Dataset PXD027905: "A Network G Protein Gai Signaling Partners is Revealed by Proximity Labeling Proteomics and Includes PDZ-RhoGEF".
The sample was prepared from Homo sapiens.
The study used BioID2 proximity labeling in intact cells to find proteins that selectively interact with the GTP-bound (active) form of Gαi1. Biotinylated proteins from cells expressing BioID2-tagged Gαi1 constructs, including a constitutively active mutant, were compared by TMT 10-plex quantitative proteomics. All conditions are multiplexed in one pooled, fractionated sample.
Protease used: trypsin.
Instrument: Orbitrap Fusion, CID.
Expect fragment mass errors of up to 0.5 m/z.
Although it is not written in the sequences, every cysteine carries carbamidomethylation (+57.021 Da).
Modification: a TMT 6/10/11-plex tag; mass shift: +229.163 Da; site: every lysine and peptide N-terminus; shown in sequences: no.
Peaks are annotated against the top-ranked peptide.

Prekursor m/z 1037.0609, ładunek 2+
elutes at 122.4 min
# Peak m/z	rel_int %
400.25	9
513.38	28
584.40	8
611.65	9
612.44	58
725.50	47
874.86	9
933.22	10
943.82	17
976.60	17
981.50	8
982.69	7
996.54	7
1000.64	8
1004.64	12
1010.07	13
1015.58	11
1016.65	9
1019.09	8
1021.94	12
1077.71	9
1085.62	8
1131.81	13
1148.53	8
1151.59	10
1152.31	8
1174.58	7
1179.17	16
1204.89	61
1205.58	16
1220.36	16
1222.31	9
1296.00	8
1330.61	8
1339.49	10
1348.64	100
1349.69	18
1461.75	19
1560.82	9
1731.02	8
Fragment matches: 1348.64: y14, 1461.75: y15 +I, 1560.82: y16 +V, 1731.02: y18 +GL, 400.25: b2 +LG, 513.38: b3 +L, 612.44: b4 +V, 725.50: b5 +I, 996.54: b8 +PSS, 1330.61: y14-H2O, 584.40: a4, 1349.69: y14 isotope
Likeliest peptide: LGLVIPSSGSGSGNQSIDR 0.90
PTMs: only the fixed ones
Precursor mass error: +0.4 ppm
Explained intensity: 48%
Bonds covered: 6 of 18
Source protein: Zinc finger and BTB domain-containing protein 21 (ZBTB21, Q9ULJ3)
Taxon: Homo sapiens
Measured neutral mass: 2072.107 Da